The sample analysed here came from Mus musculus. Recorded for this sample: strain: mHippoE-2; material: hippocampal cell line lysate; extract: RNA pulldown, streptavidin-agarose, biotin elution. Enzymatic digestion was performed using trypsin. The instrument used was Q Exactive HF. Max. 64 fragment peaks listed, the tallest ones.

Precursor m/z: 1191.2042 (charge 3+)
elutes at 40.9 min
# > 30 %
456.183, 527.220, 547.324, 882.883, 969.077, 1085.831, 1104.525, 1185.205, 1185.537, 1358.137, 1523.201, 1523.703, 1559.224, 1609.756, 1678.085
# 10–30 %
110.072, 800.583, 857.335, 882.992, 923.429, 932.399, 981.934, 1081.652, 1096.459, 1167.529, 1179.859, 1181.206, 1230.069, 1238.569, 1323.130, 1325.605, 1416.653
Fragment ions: H immonium = 110.072, b5 = 456.183, b6 = 527.220, b9 = 857.335, y17(2+) = 923.429, b18(2+) = 932.399, b19(2+) = 981.934, b12-H2O = 1096.459, y20(2+) = 1104.525, b23(2+) = 1167.529, p-H2O(3+) = 1185.205, p-NH3(3+) = 1185.537, y11 = 1238.569, y12 = 1325.605, y25(2+) = 1358.137, y28(2+) = 1523.201, y28(2+)+i = 1523.703, y15 = 1609.756
Peptide call: SGSSHASQDASVSYPQHHVGNLSPTSTSPNSYER (prob. 90%)
Mass error: -2.5 ppm
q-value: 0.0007
Protein match: RNA-binding protein 7 (Rbm7, Q9CQT2)
Protein's organism: Mus musculus
Measured neutral mass: 3570.591 Da